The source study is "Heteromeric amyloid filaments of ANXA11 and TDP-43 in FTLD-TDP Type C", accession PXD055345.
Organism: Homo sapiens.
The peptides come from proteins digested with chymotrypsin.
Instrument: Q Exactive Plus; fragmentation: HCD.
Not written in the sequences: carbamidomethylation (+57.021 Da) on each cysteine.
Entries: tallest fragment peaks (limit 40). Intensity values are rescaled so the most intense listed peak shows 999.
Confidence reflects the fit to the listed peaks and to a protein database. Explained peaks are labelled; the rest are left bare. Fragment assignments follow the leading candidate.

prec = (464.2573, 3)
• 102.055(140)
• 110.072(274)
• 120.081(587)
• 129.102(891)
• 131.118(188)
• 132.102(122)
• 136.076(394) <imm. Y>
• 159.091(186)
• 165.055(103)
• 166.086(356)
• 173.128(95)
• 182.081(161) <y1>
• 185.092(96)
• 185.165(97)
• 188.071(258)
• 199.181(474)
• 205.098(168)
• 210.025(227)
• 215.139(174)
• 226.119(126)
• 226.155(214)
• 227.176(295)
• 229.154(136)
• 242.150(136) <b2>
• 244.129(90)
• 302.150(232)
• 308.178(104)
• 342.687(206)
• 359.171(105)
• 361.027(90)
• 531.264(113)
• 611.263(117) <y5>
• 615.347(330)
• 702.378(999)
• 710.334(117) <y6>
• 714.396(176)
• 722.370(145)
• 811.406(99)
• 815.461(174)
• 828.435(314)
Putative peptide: LQTPKIVADKDY
ID confidence: good, 90%
Close rivals: none in contention
Mods: none; Calculated mass: 1389.7504 Da; Mass error: -0.2 ppm; Explained intensity: 10%; From protein: L-lactate dehydrogenase B chain (LDHB, P07195); Residues: 73-84; Organism: Homo sapiens